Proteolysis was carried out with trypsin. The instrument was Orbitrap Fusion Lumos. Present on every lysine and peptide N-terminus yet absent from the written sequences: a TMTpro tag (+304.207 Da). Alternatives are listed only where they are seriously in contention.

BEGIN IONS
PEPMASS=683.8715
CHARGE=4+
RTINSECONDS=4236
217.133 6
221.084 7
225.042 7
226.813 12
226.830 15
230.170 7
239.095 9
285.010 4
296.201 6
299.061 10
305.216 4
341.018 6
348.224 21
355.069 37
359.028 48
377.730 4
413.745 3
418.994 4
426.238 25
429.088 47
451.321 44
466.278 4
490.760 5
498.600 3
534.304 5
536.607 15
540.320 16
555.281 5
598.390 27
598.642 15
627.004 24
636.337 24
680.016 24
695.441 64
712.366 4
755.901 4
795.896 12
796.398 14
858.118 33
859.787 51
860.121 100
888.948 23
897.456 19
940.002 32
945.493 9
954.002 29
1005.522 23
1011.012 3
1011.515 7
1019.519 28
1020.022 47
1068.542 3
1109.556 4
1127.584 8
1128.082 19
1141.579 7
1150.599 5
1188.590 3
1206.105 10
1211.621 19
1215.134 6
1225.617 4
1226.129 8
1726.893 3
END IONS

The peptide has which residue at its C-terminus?
Residue: lysine (K).

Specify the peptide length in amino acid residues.
Number of residues: 17.

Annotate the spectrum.
intact tag 305.216, y3²⁺ 348.224, y4²⁺ 413.745, b4²⁺ 426.238, y1 451.321, b5²⁺ 490.760, b10³⁺ 536.607, b6²⁺ 555.281, y2 598.390, b12³⁺ 598.642, b13³⁺ 636.337, b14³⁺ 680.016, y3 695.441, b15³⁺ 712.366, b10-NH3²⁺ 795.896, b10-NH3²⁺ iso1 796.398, b12-NH3²⁺ 888.948, b12²⁺ 897.456, b13-NH3²⁺ 945.493, b13²⁺ 954.002, b14-NH3²⁺ 1011.012, b14-NH3²⁺ iso1 1011.515, b14²⁺ 1019.519, b14²⁺ iso1 1020.022, b6 1109.556, y16-H2O²⁺ 1127.584, y16-H2O²⁺ iso1 1128.082, b16²⁺ 1141.579

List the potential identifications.
RFQDEEVQRDVSIMPFK 99%

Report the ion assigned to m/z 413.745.
The ion observed at m/z 413.745 is y4²⁺. It represents the last 4 residues (MPFK), charge 2+.